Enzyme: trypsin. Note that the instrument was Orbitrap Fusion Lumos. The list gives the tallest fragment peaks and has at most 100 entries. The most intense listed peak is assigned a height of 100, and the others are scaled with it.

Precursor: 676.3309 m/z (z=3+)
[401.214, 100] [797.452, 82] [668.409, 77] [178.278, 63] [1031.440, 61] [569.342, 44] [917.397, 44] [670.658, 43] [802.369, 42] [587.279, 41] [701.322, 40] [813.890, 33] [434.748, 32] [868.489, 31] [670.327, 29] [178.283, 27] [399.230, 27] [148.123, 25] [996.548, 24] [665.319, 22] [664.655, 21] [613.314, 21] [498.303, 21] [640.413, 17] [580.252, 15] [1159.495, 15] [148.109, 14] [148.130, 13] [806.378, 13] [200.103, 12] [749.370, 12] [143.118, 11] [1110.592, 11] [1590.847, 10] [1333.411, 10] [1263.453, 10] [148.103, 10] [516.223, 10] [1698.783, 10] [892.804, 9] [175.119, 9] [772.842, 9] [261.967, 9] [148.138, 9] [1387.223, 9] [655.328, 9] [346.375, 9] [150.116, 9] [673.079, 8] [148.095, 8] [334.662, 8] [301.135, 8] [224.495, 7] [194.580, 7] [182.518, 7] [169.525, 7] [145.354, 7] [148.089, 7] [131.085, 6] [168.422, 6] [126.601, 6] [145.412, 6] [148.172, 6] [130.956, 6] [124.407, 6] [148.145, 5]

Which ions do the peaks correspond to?
175.119 y1 +R
401.214 y3 +PE
587.279 y5 +GE
701.322 y6 +N
802.369 y7 +T
917.397 y8 +D
1031.440 y9 +N
516.223 y9++
1159.495 y10 +Q
580.252 y10++
498.303 b4
569.342 b5 +A
668.409 b6 +V
797.452 b7 +E
399.230 b7++
868.489 b8 +A
434.748 b8++
996.548 b9 +Q
1110.592 b10 +N
613.314 b11++ +D
749.370 b14++ +TNG
813.890 b15++ +E
655.328 b12-NH3++
640.413 a6
670.327 p-H2O+++
670.658 p-NH3+++
200.103 internal AQ

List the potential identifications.
VRELAVEAQNDTNGEPER, 99%

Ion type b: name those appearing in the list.
b4, b5, b6, b7, b8, b9, b10, b11, b14 and b15.

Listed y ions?
y1, y3, y5, y6, y7, y8, y9 and y10.

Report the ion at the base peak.
m/z 401.214: y3, the last 3 residues (PER), charge 1+.

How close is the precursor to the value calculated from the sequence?
The error is -0.3 ppm, given a calculated m/z of 676.3311.